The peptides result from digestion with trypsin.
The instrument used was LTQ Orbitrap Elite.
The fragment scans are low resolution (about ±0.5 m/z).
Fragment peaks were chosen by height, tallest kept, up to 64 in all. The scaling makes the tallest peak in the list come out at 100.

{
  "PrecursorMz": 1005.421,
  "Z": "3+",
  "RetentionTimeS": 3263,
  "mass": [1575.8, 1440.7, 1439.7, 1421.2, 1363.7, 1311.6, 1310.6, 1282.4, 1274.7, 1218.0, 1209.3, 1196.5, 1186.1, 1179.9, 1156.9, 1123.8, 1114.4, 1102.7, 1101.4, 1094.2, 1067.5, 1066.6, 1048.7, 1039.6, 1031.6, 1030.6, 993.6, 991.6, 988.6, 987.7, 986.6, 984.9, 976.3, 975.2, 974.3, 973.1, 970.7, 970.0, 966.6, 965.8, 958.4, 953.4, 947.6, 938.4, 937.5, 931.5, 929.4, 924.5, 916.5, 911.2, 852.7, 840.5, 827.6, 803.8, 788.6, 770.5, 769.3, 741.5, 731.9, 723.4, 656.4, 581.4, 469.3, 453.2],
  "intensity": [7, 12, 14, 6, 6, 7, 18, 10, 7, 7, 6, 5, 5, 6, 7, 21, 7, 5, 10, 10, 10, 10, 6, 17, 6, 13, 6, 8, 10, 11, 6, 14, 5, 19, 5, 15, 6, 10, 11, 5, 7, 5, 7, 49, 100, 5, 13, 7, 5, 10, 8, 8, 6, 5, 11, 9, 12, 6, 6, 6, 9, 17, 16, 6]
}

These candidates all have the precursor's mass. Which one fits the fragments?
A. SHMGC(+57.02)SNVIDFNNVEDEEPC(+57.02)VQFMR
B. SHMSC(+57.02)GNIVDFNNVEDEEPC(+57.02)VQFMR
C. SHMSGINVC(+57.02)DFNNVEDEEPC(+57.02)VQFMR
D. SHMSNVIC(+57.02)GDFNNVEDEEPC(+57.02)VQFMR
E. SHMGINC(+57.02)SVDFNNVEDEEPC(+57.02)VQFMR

Answer: D
Matched ions (b and y): 15 for A, 15 for B, 15 for C, 20 for D and 15 for E.

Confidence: near certain
Assigned peaks:
453.2 y3 +FMR
581.4 y4 +Q
840.5 y6 +C(+57.02)V
937.5 y7 +P
469.3 y7^2+
1066.6 y8 +E
1310.6 y10 +DE
1439.7 y11 +E
1123.8 y18^2+
656.4 b6
769.3 b7 +I
929.4 b8 +C(+57.02)
986.6 b9 +G
1101.4 b10 +D
1575.8 b14
788.6 b14^2+
975.2 b17^2+ +EDE
1039.6 b18^2+ +E
1030.6 b18-18^2+
741.5 a7
938.4 y7 13C
1311.6 y10 13C
1440.7 y11 13C